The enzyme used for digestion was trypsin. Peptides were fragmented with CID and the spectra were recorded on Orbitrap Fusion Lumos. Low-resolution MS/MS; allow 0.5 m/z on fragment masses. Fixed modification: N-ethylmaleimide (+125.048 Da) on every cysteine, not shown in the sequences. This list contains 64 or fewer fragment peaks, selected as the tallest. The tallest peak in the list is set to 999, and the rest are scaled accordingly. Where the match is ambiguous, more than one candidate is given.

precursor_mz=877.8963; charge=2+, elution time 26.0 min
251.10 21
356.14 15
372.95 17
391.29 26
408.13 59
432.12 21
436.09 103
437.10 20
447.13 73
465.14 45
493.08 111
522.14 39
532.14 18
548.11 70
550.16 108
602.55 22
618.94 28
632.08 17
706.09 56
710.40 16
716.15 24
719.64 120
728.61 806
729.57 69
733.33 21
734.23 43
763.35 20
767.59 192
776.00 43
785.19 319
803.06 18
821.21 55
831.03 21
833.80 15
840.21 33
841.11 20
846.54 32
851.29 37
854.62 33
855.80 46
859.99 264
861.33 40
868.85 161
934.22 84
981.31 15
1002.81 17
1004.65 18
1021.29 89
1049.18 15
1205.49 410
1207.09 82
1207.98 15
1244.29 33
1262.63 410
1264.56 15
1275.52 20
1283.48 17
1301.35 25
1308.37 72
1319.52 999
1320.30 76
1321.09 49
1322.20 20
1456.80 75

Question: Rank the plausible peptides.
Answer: GQLHGGPSSCSATGTNR (prob. 99%)

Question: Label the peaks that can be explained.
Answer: 447.13 = y4, 548.11 = y5, 934.22 = y8, 1021.29 = y9, 1205.49 = y11, 1262.63 = y12, 1319.52 = y13, 728.61 = y14^2, 785.19 = y15^2, 436.09 = b4, 493.08 = b5, 550.16 = b6, 734.23 = b8, 821.21 = b9, 1308.37 = b13, 1244.29 = y12-H2O, 1301.35 = y13-H2O, 719.64 = y14-H2O^2, 840.21 = y16-H2O^2, 532.14 = b6-H2O, 716.15 = b8-H2O, 408.13 = a4, 465.14 = a5, 522.14 = a6, 868.85 = precursor-H2O^2, 437.10 = b4+i

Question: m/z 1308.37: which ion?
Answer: The ion b13 gives the peak at m/z 1308.37; it corresponds to the first 13 residues (GQLHGGPSSCSAT), charge 1+.